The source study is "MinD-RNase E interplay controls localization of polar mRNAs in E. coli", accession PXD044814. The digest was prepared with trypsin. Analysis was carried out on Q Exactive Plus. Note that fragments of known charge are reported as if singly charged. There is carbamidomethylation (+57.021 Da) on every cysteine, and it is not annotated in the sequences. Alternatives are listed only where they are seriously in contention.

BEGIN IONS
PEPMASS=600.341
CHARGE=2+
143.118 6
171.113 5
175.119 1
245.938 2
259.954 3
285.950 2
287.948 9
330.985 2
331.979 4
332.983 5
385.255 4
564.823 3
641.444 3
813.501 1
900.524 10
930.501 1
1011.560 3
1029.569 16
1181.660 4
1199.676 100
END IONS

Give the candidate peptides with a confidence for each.
  AVESGDKKPLR - very high, 99%

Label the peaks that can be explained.
1199.68 -> p, 1029.57 -> y9, 900.52 -> y8, 143.12 -> a2, 171.11 -> b2, 385.26 -> y3, 564.82 -> y10^2+, 1011.56 -> y9-18, 641.44 -> y5, 175.12 -> y1, 813.50 -> y7

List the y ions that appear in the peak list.
y1, y3, y5, y7, y8, y9 and y10.

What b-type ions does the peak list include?
b2.

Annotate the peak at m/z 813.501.
The signal at m/z 813.501 corresponds to y7, namely the last 7 residues (GDKKPLR), charge 1+.

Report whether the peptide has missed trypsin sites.
1 found, after K7.